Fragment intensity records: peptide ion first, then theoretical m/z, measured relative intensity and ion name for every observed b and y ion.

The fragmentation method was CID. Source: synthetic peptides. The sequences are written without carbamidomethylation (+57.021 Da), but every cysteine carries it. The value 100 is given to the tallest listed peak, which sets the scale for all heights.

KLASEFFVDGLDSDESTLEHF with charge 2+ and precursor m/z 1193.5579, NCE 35
400.255	1	b4
432.188	6	y3
529.298	8	b5
545.272	7	y4
590.244	2	y10(2+)
604.322	2	b11(2+)
646.320	11	y5
675.296	1	y12(2+)
676.366	15	b6
705.351	3	b13(2+)
733.352	13	y6
782.344	3	y14(2+)
823.435	18	b7
827.386	3	b15(2+)
862.394	24	y7
921.426	3	b17(2+)
922.503	37	b8
929.413	5	y16(2+)
977.421	9	y8
1037.450	100	y18(2+)
1037.530	100	b9
1042.489	4	b19(2+)
1064.453	49	y9
1072.968	2	y19(2+)
1094.552	7	b10
1111.018	5	b20(2+)
1129.510	3	y20(2+)
1179.480	18	y10

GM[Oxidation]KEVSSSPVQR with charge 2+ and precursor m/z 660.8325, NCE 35
205.064	2	b2
303.178	4	y2
333.159	7	b3
337.185	1	y6(2+)
368.171	1	b7(2+)
380.701	6	y7(2+)
402.246	3	y3
411.687	1	b8(2+)
462.202	24	b4
494.757	1	y9(2+)
499.299	32	y4
558.804	59	y10(2+)
561.270	34	b5
586.331	31	y5
632.322	20	y11(2+)
648.302	21	b6
673.363	31	y6
735.334	16	b7
760.395	100	y7
822.366	11	b8
859.463	73	y8
919.419	2	b9
988.506	47	y9
1018.487	4	b10
1116.601	5	y10
1146.546	6	b11

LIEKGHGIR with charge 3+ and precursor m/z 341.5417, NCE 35
173.116	1	y3(2+)
175.119	3	y1
227.175	12	b2
241.645	1	y4(2+)
270.156	2	y5(2+)
271.171	1	b5(2+)
288.203	1	y2
334.204	8	y6(2+)
345.224	2	y3
356.218	1	b3
368.211	3	b7(2+)
398.725	100	y7(2+)
424.753	1	b8(2+)
455.267	31	y8(2+)
482.283	1	y4
484.313	1	b4
539.305	4	y5
541.334	1	b5
667.400	1	y6
678.393	1	b6
735.415	1	b7
796.442	1	y7

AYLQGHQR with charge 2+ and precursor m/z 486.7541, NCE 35
175.119	36	y1
235.108	52	b2
249.133	8	y4(2+)
303.178	34	y2
313.162	16	y5(2+)
335.669	10	b6(2+)
348.192	35	b3
369.704	100	y6(2+)
440.236	38	y3
451.236	43	y7(2+)
476.250	19	b4
497.258	69	y4
533.272	6	b5
625.316	81	y5
670.331	29	b6
738.401	60	y6
798.389	32	b7

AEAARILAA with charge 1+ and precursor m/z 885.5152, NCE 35
272.124	1	b3
274.176	1	y3
343.161	2	b4
387.260	1	y4
499.262	21	b5
543.361	3	y5
612.346	5	b6
614.398	7	y6
685.436	100	y7
725.430	9	b7
796.468	29	b8
814.478	32	y8